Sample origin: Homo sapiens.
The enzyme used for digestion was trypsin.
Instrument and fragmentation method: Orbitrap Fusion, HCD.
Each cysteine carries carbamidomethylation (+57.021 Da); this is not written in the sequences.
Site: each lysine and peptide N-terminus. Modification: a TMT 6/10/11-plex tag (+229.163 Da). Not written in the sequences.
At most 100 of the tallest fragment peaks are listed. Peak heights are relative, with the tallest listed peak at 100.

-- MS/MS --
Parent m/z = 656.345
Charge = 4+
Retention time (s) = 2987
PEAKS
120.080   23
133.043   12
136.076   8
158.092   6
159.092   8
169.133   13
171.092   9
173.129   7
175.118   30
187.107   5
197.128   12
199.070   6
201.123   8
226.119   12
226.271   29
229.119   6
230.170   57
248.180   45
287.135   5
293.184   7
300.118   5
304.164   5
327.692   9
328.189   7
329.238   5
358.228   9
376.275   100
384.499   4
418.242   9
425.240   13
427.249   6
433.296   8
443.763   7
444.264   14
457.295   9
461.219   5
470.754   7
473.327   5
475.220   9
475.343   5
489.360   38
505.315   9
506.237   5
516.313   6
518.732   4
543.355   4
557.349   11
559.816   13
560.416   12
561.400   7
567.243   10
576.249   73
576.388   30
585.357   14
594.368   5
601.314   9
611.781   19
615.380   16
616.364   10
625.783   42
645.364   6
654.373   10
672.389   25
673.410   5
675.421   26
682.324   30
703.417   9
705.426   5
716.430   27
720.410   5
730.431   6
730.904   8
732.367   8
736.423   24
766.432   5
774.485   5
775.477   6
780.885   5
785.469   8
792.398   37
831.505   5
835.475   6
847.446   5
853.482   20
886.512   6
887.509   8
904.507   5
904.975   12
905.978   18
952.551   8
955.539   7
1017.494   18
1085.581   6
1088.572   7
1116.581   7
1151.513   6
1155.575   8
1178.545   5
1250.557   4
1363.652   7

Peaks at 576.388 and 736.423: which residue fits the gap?
The residue mass of cysteine (C) with carbamidomethylation is 160.031, which matches the gap of 160.035.

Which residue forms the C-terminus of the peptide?
Lysine (K)

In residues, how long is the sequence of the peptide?
Number of residues: 19.

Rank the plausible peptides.
SHNDEHSDVLPVLDVCSLK, 99%

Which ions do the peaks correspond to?
376.275 = y1, 489.360 = y2, 576.388 = y3, 736.423 = y4, 835.475 = y5, 418.242 = y5 2+, 475.220 = b6 2+, 518.732 = b7 2+, 576.249 = b8 2+, 384.499 = b8 3+, 1250.557 = b9, 625.783 = b9 2+, 1363.652 = b10, 682.324 = b10 2+, 567.243 = b8-H2O 2+, 425.240 = int DVLP, 133.043 = immonium C(cam), 230.170 = cleaved tag

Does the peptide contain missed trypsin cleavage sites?
No missed sites.